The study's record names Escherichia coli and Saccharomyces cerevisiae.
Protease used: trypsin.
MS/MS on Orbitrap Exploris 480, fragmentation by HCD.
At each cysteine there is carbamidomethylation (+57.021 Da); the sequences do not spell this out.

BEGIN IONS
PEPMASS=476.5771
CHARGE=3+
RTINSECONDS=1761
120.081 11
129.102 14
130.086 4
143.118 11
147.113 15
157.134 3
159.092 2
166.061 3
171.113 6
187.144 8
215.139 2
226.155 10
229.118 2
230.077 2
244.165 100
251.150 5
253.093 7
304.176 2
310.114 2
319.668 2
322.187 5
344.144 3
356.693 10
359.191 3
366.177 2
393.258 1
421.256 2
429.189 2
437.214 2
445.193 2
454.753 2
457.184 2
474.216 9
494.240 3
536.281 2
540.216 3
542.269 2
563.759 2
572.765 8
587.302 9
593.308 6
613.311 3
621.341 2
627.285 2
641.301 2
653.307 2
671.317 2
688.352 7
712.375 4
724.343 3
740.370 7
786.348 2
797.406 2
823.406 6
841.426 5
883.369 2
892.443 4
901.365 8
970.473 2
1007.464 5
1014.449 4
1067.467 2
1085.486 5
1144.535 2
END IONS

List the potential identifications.
VAIHDGFTLDDPK
P(correct): 99%

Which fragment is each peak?
120.08: F immonium; 129.10: y1-H2O+; 130.09: y1-NH3+; 143.12: a2+; 147.11: y1+; 171.11: b2+; 187.14: TL-CO internal; 215.14: TL internal; 226.16: y2-H2O+; 229.12: LD internal; 244.17: y2+; 251.15: IH internal; 253.09: HD internal; 310.11: HDG internal; 322.19: AIH internal; 344.14: LDD internal; 359.19: y3+; 366.18: IHD internal; 393.26: a4+; 421.26: b4+; 437.21: AIHD internal; 445.19: TLDD internal; 457.18: y4-NH3+; 474.22: y4+; 536.28: b5+; 563.76: y10-H2O++; 572.77: y10++; 587.30: y5+; 593.31: b6+; 641.30: b12++; 671.32: y6-NH3+; 688.35: y6+; 712.38: a7+; 740.37: b7+; 823.41: b8-H2O+; 841.43: b8+; 892.44: y8+; 1007.46: y9+; 1144.54: y10+

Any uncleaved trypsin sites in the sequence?
None were missed.

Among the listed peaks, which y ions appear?
y1, y2, y3, y4, y5, y6, y8, y9 and y10.